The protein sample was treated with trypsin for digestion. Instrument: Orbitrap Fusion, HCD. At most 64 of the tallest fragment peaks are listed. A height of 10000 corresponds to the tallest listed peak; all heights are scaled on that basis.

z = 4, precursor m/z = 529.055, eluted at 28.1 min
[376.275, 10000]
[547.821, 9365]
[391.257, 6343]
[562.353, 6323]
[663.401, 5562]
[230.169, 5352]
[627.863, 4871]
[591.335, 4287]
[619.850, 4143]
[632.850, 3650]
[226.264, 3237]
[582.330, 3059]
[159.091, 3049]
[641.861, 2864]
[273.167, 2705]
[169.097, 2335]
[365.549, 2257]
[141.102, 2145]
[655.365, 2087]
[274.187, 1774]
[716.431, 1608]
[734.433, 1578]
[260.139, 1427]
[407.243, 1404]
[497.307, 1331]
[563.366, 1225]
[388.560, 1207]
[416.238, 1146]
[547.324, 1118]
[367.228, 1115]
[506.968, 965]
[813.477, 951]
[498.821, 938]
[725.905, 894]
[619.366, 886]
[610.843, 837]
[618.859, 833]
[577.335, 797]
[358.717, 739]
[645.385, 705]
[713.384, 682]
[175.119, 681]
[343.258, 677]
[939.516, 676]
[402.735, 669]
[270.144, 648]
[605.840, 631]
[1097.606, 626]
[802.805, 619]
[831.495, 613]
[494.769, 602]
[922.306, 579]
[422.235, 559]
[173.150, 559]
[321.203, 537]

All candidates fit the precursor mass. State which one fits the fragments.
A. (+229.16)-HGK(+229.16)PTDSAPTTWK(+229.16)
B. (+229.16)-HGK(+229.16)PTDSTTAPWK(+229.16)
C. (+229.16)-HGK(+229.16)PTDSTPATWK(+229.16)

The peptide is (+229.16)-HGK(+229.16)PTDSTPATWK(+229.16) (C).

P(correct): 0.99
Interpreted peaks: [(376.275, "y1"), (547.821, "b6(2+)"), (391.257, "b3(2+)"), (562.353, "y2"), (663.401, "y3"), (230.169, "cleaved tag"), (591.335, "b7(2+)"), (632.850, "b8-H2O(2+)"), (582.330, "b7-H2O(2+)"), (159.091, "W immonium"), (641.861, "b8(2+)"), (273.167, "y2-NH3(2+)"), (169.097, "PA internal"), (365.549, "b6(3+)"), (141.102, "PA-CO internal"), (716.431, "y4-H2O"), (734.433, "y4"), (407.243, "y5-H2O(2+)"), (367.228, "b1"), (813.477, "y5-H2O"), (725.905, "b10(2+)"), (358.717, "y4-H2O(2+)"), (645.385, "y3-H2O"), (270.144, "TPA internal"), (831.495, "y5")]